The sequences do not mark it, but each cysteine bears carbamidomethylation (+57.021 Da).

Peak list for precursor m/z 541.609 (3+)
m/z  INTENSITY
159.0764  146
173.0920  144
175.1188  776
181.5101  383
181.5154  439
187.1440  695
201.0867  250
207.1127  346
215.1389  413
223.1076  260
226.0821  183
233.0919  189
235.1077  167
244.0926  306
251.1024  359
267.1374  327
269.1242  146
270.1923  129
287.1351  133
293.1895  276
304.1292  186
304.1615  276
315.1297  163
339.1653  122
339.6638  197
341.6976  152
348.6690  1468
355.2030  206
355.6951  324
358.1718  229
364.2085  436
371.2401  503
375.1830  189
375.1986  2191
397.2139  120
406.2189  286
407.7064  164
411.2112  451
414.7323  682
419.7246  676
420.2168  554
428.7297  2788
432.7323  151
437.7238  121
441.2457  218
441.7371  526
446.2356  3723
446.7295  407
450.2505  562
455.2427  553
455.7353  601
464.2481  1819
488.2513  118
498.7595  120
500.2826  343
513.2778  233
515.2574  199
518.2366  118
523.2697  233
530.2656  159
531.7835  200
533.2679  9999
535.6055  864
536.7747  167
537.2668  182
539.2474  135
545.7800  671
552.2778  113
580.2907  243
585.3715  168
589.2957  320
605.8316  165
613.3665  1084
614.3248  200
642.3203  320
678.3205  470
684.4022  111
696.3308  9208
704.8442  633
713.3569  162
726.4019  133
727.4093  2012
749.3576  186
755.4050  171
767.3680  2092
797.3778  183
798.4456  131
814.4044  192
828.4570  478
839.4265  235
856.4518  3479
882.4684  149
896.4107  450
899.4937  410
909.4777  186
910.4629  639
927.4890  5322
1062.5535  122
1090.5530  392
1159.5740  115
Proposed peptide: TLRELNEAYSAAER
How sure: 0.99
Monoisotopic mass: 1621.8060 Da
Explained intensity: 88%
Cleavages seen: 12 of 13
From protein: Uncharacterized protein (CHLRE_03g199871v5, A0A2K3DZJ7)
Position in protein: 1047-1060
Organism: Chlamydomonas reinhardtii
Residues whose order the peaks leave open: T1-L2
Annotated peaks: internal SA at 159.08, internal EA-CO at 173.09, y1 at 175.12, a2 at 187.14, internal EA at 201.09, internal AY-CO at 207.11, b2 at 215.14, internal YS-CO at 223.11, internal NE-H2O at 226.08, internal YS-H2O at 233.09, internal AY at 235.11, internal NE at 244.09, internal YS at 251.10, y5^2+ at 267.14, internal LR at 270.19, y2-NH3 at 287.14, y2 at 304.16, internal NEA at 315.13, y6-H2O^2+ at 339.66, y6^2+ at 348.67, b6-H2O^2+ at 355.20, b6-NH3^2+ at 355.70, y3-NH3 at 358.17, b6^2+ at 364.21, b3 at 371.24, y7-H2O^2+ at 375.18, y3 at 375.20, b7-H2O^2+ at 419.72, b7-NH3^2+ at 420.22, b7^2+ at 428.73, y4 at 446.24, b8-H2O^2+ at 455.24, b8-NH3^2+ at 455.74, b8^2+ at 464.25, b4 at 500.28, internal RELN at 513.28, y5-H2O at 515.26, y5 at 533.27, p-H2O^3+ at 535.61, b9-H2O^2+ at 536.77, b9-NH3^2+ at 537.27, b9^2+ at 545.78, b10-H2O^2+ at 580.29, a5 at 585.37, b10^2+ at 589.30, b5 at 613.37, y6-H2O at 678.32, y6 at 696.33, y12^2+ at 704.84, b6 at 727.41, y7-H2O at 749.36, y7 at 767.37, a7 at 828.46, b7-NH3 at 839.43, b7 at 856.45, y8 at 896.41, a8 at 899.49, b8-H2O at 909.48, b8-NH3 at 910.46, b8 at 927.49, a9 at 1062.55, b9 at 1090.55, b10-H2O at 1159.57

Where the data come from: Biological source: Chlamydomonas reinhardtii. Conditions of this sample: strain: CC-4422 (dhc1b-3, mt+); genotype: dhc1b-3 temperature-sensitive dynein-2 heavy chain mutant; material: cilia; treatment: 34 °C for 10 hours, in situ DSSO cross-linking; medium: Tris-acetate-phosphate (TAP); extract: DSSO cross-linked peptides, size exclusion chromatography fraction; fraction: SEC B12. enzyme=trypsin. The mass spectrometer used for acquisition was Orbitrap Eclipse.